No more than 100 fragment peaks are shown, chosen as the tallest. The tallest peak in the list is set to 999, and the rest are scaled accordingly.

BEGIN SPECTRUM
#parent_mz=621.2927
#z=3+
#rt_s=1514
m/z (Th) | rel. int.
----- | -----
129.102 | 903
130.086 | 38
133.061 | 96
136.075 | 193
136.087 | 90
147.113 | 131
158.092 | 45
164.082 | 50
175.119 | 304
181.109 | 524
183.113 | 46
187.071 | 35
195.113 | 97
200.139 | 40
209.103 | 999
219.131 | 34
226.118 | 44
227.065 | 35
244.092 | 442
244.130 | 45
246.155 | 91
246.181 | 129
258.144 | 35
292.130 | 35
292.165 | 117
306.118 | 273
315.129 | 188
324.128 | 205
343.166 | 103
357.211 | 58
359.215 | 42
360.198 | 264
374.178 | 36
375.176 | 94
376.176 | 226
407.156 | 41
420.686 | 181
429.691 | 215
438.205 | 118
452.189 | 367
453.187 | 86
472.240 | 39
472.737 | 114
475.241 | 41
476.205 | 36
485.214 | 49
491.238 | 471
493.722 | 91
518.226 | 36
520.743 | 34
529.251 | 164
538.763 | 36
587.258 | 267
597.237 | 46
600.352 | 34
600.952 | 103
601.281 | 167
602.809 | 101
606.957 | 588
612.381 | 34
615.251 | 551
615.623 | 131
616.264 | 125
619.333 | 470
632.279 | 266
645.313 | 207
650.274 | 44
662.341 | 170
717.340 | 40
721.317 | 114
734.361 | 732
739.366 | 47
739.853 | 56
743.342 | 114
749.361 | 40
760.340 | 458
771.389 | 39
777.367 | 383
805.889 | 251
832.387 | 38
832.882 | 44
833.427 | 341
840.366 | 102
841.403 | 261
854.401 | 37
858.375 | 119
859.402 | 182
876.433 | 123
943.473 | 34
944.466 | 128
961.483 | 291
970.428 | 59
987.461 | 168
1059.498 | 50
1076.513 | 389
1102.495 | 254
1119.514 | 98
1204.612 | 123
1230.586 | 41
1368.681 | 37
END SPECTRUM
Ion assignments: 175.119 (y1 +R), 246.155 (y2 +A), 360.198 (y3 +N), 491.238 (y4 +M), 662.341 (y5 +K(+43.01)), 777.367 (y6 +D), 876.433 (y7 +V), 1119.514 (y9 +DQ), 209.103 (b2 +HA), 324.128 (b3 +D), 452.189 (b4 +Q), 615.251 (b5 +Y), 743.342 (b6 +K), 858.375 (b7 +D), 429.691 (b7^2), 493.722 (b8^2 +Q), 158.092 (y1-17), 645.313 (y5-17), 760.340 (y6-17), 859.402 (y7-17), 987.461 (y8-17), 1102.495 (y9-17), 1230.586 (y10-17), 854.401 (y14-17^2), 306.118 (b3-18), 597.237 (b5-18), 840.366 (b7-18), 420.686 (b7-18^2), 181.109 (a2), 587.258 (a5), 615.623 (prec-17^3), 187.071 (internal AD), 244.092 (internal DQ), 244.130 (internal KD), 292.130 (internal QY), 292.165 (internal YK), 315.129 (internal ADQ), 407.156 (internal DQY), 136.075 (imm Y)
Matches:
  HADQYKDQVDK(+43.01)MNAR (90%)
Mods: carbamylation on K11; Formula: C76H120N26O27S; Calculated mass: 1860.8537 Da; Error: +1.4 ppm; Matched intensity: 51%; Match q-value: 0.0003; Protein: Myosin motor domain-containing protein (DPMN_026642, A0A9D4RDQ0); Position in protein: 1757-1771; Taxon: Dreissena polymorpha; Neutral mass: 1860.856 Da; Order taken from the database: H1-A2

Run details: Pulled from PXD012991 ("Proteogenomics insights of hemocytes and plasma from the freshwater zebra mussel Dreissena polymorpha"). Sample species: Dreissena polymorpha. Proteins were subjected to digestion with trypsin. Which instrument? Q Exactive.